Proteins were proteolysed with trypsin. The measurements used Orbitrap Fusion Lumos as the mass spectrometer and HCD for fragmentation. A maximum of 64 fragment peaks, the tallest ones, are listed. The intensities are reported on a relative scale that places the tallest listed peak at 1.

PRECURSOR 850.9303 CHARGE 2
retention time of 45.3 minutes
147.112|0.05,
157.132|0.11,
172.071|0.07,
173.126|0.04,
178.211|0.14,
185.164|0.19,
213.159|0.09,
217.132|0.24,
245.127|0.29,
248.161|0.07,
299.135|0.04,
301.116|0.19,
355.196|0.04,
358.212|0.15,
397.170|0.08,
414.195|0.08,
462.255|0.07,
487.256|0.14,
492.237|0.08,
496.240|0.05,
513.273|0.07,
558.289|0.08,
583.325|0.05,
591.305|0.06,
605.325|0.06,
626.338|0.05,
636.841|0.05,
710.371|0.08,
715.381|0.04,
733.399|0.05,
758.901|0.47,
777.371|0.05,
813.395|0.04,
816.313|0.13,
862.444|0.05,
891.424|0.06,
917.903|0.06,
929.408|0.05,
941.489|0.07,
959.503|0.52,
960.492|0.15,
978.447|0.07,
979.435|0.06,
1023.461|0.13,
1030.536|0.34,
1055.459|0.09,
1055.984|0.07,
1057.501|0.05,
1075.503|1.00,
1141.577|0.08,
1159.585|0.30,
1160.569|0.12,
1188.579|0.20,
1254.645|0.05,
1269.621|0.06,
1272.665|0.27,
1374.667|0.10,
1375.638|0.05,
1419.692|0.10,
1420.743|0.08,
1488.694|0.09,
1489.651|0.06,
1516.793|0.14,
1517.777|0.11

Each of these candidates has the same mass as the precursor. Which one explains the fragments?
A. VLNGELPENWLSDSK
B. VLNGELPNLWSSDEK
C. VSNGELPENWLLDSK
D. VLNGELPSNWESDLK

D, VLNGELPSNWESDLK. A count of matched b and y ions gives 9 for A, 9 for B, 2 for C and 13 for D.

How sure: secure
Annotated peaks:
| m/z | ion |
|---|---|
| 1075.503 | y9 |
| 1188.579 | y10 |
| 185.164 | a2 |
| 301.116 | internal NGE |
| 1374.667 | y12 |
| 213.159 | b2 |
| 1488.694 | y13 |
| 414.195 | internal LNGE |
| 462.255 | y4 |
| 513.273 | b5 |
| 978.447 | y8 |
| 591.305 | y5 |
| 891.424 | y7 |
| 147.112 | y1 |
| 1057.501 | y9-H2O |
| 777.371 | y6 |
| 626.338 | b6 |
| 496.240 | b5-NH3 |
| 299.135 | internal PSN |